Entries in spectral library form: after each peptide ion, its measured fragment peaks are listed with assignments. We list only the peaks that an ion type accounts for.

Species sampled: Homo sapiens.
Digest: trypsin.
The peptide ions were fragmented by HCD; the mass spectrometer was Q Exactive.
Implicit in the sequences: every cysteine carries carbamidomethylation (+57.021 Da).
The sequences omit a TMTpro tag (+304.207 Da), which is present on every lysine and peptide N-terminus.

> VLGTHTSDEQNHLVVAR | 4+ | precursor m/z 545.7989
{101.071, 0.03} immonium Q
{102.055, 0.04} immonium E
{110.072, 1.00} immonium H
{112.087, 0.03} immonium R-NH3
{143.118, 0.01} int(LG-CO)
{158.092, 0.05} y1-NH3
{171.113, 0.02} int(LG)
{171.149, 0.02} int(VV-CO)
{175.119, 0.19} y1
{185.165, 0.02} int(LV-CO)
{199.144, 0.02} int(VV)
{203.066, 0.01} int(SD)
{211.119, 0.02} int(TH-CO)
{213.160, 0.04} int(LV)
{223.155, 0.03} int(HL-CO)
{224.114, 0.01} int(NH-CO)
{229.129, 0.07} y2-NH3
{239.114, 0.04} int(TH)
{245.077, 0.02} int(DE)
{246.156, 0.06} y2
{251.150, 0.03} int(HL)
{252.109, 0.02} int(NH)
{305.214, 0.09} whole tag
{328.198, 0.04} y3-NH3
{345.225, 0.11} y3
{347.722, 0.02} y6^2
{376.288, 0.06} a1
{404.283, 0.16} b1
{406.753, 0.03} b5^2
{444.293, 0.26} y4
{448.270, 0.01} b6-H2O^2
{457.275, 0.04} b6^2
{491.787, 0.02} b7-H2O^2
{517.367, 0.06} b2
{549.301, 0.03} b8-H2O^2
{557.377, 0.23} y5
{558.306, 0.07} b8^2
{574.388, 0.11} b3
{613.820, 0.02} b9-H2O^2
{622.826, 0.04} b9^2
{647.442, 0.04} a4
{657.425, 0.05} b4-H2O
{675.436, 0.12} b4
{677.851, 0.02} b10-H2O^2
{686.856, 0.02} b10^2
{694.436, 0.07} y6
{734.869, 0.01} b11-H2O^2
{735.370, 0.01} b11-NH3^2
{743.877, 0.02} b11^2
{791.455, 0.01} y7-NH3
{808.478, 0.04} y7
{936.536, 0.02} y8
{1065.582, 0.02} y9
{1267.642, 0.02} y11
Confidence in the match: 0.99

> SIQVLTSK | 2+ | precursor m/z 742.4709
{101.071, 0.04} immonium Q
{200.139, 0.04} int(QV-CO)
{228.135, 0.04} int(QV)
{242.150, 0.06} int(IQ)
{305.214, 0.43} whole tag
{341.218, 0.06} int(IQV)
{364.252, 0.13} a1
{392.246, 0.77} b1
{451.320, 0.47} y1
{477.336, 0.16} a2
{487.320, 0.10} b2-H2O
{505.330, 0.43} b2
{538.352, 0.37} y2
{605.394, 0.17} a3
{621.388, 0.06} y3-H2O
{633.389, 1.00} b3
{639.399, 0.56} y3
{704.463, 0.21} a4
{732.457, 0.72} b4
{752.483, 0.44} y4
{817.547, 0.05} a5
{845.542, 0.44} b5
{851.551, 0.17} y5
{928.576, 0.07} b6-H2O
{946.588, 0.16} b6
{962.587, 0.04} y6-NH3
{979.611, 0.10} y6
{1015.613, 0.05} b7-H2O
{1033.626, 0.05} b7
{1092.704, 0.05} y7
Confidence in the match: 0.99